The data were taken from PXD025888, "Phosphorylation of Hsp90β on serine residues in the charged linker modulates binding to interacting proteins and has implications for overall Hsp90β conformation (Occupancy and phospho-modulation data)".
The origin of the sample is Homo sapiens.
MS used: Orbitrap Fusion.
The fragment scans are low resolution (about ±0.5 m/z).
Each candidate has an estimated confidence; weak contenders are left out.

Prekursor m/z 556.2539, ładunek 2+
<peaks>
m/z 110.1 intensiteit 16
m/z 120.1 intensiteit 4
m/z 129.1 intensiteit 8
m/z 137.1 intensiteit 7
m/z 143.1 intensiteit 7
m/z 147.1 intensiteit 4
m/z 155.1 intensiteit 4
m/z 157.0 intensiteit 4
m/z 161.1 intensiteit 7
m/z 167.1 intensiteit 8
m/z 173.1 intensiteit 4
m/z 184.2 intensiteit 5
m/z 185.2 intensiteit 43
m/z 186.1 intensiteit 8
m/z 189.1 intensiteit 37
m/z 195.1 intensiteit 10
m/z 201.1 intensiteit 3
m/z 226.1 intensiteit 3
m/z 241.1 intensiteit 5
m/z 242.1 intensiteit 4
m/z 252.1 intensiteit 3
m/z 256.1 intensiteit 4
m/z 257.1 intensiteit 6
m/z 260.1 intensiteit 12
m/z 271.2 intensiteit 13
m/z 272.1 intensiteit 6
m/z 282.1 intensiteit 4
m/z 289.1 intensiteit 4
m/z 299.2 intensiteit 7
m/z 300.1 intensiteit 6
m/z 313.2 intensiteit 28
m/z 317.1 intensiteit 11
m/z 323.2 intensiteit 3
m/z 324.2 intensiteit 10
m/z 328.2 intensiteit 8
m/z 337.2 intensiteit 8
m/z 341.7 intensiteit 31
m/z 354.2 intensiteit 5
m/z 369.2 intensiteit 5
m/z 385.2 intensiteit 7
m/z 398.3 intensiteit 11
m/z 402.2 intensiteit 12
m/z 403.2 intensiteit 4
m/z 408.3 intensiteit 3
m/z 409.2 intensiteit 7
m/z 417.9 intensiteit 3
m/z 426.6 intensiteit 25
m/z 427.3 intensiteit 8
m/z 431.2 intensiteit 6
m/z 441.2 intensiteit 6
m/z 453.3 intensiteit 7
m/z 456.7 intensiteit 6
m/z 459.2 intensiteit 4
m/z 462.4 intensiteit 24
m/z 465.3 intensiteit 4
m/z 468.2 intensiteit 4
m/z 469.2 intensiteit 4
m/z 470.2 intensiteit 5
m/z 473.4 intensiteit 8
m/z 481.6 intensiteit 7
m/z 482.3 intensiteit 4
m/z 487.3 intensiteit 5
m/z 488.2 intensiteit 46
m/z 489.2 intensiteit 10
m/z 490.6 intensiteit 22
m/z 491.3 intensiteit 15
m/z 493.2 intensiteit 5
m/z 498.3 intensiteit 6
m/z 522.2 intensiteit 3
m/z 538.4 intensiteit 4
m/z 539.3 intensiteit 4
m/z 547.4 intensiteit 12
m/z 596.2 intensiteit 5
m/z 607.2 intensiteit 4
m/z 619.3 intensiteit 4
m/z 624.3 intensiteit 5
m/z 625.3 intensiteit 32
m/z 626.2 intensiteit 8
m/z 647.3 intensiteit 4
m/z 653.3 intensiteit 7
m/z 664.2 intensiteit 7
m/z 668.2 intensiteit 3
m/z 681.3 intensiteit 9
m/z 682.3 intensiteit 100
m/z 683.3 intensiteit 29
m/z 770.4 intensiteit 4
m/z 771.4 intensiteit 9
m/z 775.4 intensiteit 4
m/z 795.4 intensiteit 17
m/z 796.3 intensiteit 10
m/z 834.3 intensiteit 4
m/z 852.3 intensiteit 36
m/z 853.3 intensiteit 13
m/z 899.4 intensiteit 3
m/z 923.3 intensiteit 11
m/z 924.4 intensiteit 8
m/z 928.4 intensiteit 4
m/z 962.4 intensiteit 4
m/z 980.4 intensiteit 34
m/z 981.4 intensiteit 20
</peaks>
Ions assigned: 185.2 is y1, 431.2 is y3, 488.2 is y4, 625.3 is y5, 313.2 is y5^2, 682.3 is y6, 341.7 is y6^2, 795.4 is y7, 398.3 is y7^2, 852.3 is y8, 426.6 is y8^2, 923.3 is y9, 462.4 is y9^2, 980.4 is y10, 490.6 is y10^2, 189.1 is b2, 260.1 is b3, 317.1 is b4, 487.3 is b6, 624.3 is b7, 681.3 is b8, 167.1 is y1-18, 282.1 is y2-18, 299.2 is b4-18, 469.2 is b6-18, 161.1 is a2, 289.1 is a4, 402.2 is a5, 459.2 is a6, 653.3 is a8, 899.4 is a10, 547.4 is p-18^2, 110.1 is immonium H, 489.2 is y4 13C, 626.2 is y5 13C, 683.3 is y6 13C, 796.3 is y7 13C, 853.3 is y8 13C, 924.4 is y9 13C, 981.4 is y10 13C
Peptide call: MGAGLGHGMDR(+10) (confidence 0.99)
Modifications: a heavy SILAC label on R11
Molecular formula: C37[13C]6H72N12[15N]4O14S2
Calculated mass: 1110.4938 Da
Cleavages seen: 9 of 10
Protein: Heterogeneous nuclear ribonucleoprotein M (HNRNPM, P52272)
Position in protein: 419-429